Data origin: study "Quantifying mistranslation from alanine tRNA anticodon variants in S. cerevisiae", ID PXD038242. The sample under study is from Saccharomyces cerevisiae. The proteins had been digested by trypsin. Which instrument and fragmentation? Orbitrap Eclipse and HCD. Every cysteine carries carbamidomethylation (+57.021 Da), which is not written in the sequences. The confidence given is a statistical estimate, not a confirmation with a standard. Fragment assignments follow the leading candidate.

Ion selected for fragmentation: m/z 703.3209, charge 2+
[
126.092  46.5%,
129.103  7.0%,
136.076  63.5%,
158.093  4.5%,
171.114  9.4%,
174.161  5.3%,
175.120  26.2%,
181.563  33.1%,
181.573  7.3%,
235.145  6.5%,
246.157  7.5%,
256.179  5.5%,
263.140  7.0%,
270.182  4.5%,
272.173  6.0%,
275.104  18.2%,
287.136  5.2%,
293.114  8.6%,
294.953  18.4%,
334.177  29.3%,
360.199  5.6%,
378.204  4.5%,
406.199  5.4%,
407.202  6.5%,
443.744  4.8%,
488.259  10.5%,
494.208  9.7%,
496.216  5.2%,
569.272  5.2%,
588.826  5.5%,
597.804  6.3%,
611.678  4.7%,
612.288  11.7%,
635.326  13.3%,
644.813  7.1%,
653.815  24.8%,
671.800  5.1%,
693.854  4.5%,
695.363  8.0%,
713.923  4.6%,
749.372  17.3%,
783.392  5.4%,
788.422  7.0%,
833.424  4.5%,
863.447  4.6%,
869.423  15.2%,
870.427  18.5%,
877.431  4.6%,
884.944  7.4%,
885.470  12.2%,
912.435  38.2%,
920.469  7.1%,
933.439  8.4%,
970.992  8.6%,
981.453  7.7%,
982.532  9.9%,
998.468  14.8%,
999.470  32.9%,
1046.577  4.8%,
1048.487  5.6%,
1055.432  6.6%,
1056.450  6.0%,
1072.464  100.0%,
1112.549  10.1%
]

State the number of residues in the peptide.
It contains 10 residues.

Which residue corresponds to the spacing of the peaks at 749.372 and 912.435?
They sit 163.063 apart, and that matches tyrosine (Y) (residue mass 163.063).

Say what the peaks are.
- y1, 175.120
- y2, 246.157
- y3, 360.199
- y4, 488.259
- y5, 635.326
- y6, 749.372
- y7, 912.435
- y8, 1072.464
- b2, 334.177
- b3, 494.208
- y1-NH3, 158.093
- y8-NH3, 1055.432
- immonium K(ac)-NH3, 126.092
- immonium Y, 136.076

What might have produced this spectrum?
YK[+42.0106]CYNFQNAR (confidence 95%)

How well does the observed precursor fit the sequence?
Referenced to the computed m/z of 703.3195, the error is +2.0 ppm.

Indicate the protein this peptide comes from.
Transcriptional activator protein UGA3 (UGA3, P26370), residues 486 to 495.